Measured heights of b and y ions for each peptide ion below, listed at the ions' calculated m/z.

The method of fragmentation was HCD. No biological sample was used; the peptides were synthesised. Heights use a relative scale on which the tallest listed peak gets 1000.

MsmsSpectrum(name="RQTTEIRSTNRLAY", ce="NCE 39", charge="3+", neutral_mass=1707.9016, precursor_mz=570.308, ms2=[(182.081,1000,"y1"),(244.135,70,"b4²⁺"),(253.118,120,"y2"),(285.167,30,"b2"),(386.215,60,"b3"),(443.249,170,"b7²⁺"),(486.765,30,"b8²⁺"),(487.262,150,"b4"),(490.767,40,"y8²⁺"),(522.303,40,"y4"),(537.289,90,"b9²⁺"),(547.309,800,"y9²⁺"),(594.310,290,"b10²⁺"),(611.831,40,"y10²⁺"),(616.305,760,"b5"),(662.354,70,"y11²⁺"),(712.878,110,"y12²⁺"),(729.389,100,"b6"),(737.394,140,"y6"),(776.908,80,"y13²⁺"),(824.426,290,"y7")])

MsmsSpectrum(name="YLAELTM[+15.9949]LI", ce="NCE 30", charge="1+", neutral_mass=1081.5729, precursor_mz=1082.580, ms2=[(277.155,950,"b2"),(348.192,670,"b3"),(392.221,520,"y3"),(477.234,1000,"b4"),(493.269,440,"y4"),(590.318,250,"b5"),(606.353,170,"y5"),(691.366,320,"b6"),(838.401,490,"b7")])

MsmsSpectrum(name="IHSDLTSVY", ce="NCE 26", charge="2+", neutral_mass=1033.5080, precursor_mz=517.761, ms2=[(182.081,1000,"y1"),(251.150,40,"b2"),(281.150,240,"y2"),(338.182,20,"b3"),(368.182,30,"y3"),(377.690,20,"b7²⁺"),(453.209,50,"b4"),(566.293,120,"b5"),(667.341,140,"b6"),(754.373,550,"b7"),(853.441,500,"b8")])